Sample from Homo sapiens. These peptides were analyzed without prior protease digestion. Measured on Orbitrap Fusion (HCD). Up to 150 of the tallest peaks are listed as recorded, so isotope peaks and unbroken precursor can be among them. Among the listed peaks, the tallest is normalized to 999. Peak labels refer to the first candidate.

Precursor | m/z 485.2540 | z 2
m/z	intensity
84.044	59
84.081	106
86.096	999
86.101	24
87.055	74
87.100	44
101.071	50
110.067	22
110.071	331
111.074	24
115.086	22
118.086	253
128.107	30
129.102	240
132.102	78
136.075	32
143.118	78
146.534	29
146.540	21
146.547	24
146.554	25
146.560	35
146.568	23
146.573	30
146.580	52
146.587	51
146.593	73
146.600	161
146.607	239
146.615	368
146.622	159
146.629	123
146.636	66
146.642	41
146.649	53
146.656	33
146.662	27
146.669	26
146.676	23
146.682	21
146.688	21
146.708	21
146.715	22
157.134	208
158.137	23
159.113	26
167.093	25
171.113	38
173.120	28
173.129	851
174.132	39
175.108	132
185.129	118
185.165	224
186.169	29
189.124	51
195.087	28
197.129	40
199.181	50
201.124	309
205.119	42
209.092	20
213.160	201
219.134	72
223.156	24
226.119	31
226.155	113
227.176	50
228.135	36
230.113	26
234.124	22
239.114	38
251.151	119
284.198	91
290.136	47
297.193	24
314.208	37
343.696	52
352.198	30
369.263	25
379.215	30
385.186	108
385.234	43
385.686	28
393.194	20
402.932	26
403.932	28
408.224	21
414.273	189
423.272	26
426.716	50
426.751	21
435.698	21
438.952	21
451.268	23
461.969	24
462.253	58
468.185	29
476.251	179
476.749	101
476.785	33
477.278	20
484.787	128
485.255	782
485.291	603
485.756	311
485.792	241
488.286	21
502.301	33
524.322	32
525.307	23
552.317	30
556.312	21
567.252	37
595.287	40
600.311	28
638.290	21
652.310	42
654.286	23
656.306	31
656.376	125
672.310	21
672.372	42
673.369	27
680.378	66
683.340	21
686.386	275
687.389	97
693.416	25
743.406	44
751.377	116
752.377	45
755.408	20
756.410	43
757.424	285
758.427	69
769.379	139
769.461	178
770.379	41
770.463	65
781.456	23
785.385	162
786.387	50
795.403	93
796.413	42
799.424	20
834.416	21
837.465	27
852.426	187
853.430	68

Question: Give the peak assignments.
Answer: 118.086 y1; 175.108 y2; 290.136 y3; 656.306 y6; 769.379 y7; 201.124 b2; 314.208 b3; 451.268 b4; 552.317 b5; 680.378 b6; 795.403 b7; 852.426 b8; 426.716 b8^2+; 638.290 y6-18; 751.377 y7-18; 834.416 b8-18; 173.129 a2; 423.272 a4; 524.322 a5; 476.251 precursor-18^2+; 485.255 precursor^2+; 352.198 int. LHT; 84.044 Imm-Q-17; 86.096 Imm-L/I; 101.071 Imm-Q; 110.071 Imm-H; 87.100 Imm-L/I isotope; 111.074 Imm-H isotope; 174.132 a2 isotope; 476.749 precursor-18^2+ isotope; 485.756 precursor^2+ isotope; 752.377 y7-18 isotope; 770.379 y7 isotope; 796.413 b7 isotope; 853.430 b8 isotope

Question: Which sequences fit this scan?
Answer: SLLHTQDGV
How sure: very high
Apparently also in the isolation window: SLLNQPKAV, charge 2, m/z 485.29; its peaks: 189.124 y2; 414.273 y4; 556.312 b5; 656.376 y6; 769.461 y7; 781.456 b7